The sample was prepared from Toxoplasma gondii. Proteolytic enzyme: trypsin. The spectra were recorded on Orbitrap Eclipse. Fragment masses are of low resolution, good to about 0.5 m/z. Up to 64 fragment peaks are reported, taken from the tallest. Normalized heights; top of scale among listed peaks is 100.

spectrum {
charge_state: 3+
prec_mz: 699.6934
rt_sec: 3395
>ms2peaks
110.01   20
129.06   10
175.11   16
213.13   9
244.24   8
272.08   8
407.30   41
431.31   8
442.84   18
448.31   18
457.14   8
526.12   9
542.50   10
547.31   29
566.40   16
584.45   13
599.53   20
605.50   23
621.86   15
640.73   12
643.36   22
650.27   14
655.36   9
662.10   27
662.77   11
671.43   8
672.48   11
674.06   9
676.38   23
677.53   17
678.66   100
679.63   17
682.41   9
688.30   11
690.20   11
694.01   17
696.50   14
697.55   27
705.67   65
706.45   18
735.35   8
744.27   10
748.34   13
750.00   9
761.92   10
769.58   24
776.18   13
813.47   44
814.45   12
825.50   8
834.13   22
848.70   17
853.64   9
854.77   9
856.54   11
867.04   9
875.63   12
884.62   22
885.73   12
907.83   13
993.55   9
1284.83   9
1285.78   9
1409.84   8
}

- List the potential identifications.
  LGLM[Oxidation]EKPDLSLAHEVGTDR (0.99)

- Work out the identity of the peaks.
  110.01: immonium H | 175.11: y1 | 407.30: y7++ | 431.31: b4 | 442.84: y8++ | 448.31: y4 | 547.31: y5 | 599.53: y11++ | 671.43: b6-NH3 | 676.38: y6 | 688.30: b6 | 694.01: precursor-H2O+++ | 705.67: y13++ | 769.58: y14++ | 776.18: b14++ | 813.47: y7 | 814.45: y7 M+1 | 834.13: y15++ | 884.62: y8 | 885.73: y8 M+1 | 907.83: y16++ | 1284.83: b12 | 1285.78: b12 M+1 | 1409.84: y13

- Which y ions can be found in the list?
  y1, y4, y5, y6, y7, y8, y11, y13, y14, y15 and y16.

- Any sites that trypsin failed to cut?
  Missed sites: 0.